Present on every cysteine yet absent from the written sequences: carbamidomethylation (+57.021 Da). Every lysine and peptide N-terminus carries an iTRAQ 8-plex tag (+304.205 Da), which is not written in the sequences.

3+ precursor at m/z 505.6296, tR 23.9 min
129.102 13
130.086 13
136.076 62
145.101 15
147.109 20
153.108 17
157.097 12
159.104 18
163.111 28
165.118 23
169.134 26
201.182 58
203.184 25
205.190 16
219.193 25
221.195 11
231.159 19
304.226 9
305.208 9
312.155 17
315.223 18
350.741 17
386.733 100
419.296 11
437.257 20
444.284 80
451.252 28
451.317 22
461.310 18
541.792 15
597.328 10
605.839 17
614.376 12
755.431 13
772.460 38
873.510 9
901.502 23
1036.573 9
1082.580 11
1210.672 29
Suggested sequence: RPVDEYK
Confidence in the match: 0.98
Elemental formula: C54[13C]14H111N17[15N]2O19
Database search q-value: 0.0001
Precursor neutral mass: 1513.867 Da
Labelled peaks:
129.102 13 none
130.086 13 none
136.076 62 immonium Y
145.101 15 none
147.109 20 none
153.108 17 none
157.097 12 none
159.104 18 none
163.111 28 none
165.118 23 none
169.134 26 none
201.182 58 none
203.184 25 none
205.190 16 none
219.193 25 none
221.195 11 none
231.159 19 b1 2+
304.226 9 none
305.208 9 cleaved tag
312.155 17 int PVD
315.223 18 none
350.741 17 none
386.733 100 b4 2+
419.296 11 none
437.257 20 none
444.284 80 none
451.252 28 b5 2+
451.317 22 y1
461.310 18 b1
541.792 15 none
597.328 10 none
605.839 17 none
614.376 12 y2
755.431 13 b4-NH3
772.460 38 b4
873.510 9 a5
901.502 23 b5
1036.573 9 y6-H2O
1082.580 11 none
1210.672 29 none

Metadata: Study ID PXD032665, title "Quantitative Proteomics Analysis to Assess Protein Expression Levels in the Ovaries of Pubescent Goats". The specimen is from Capra hircus. Recorded for this sample: strain: Anhui white goat; material: ovary; itraq mix: prepubertal and pubertal ovaries. Protein digestion was performed with trypsin. Spectra from Q Exactive HF.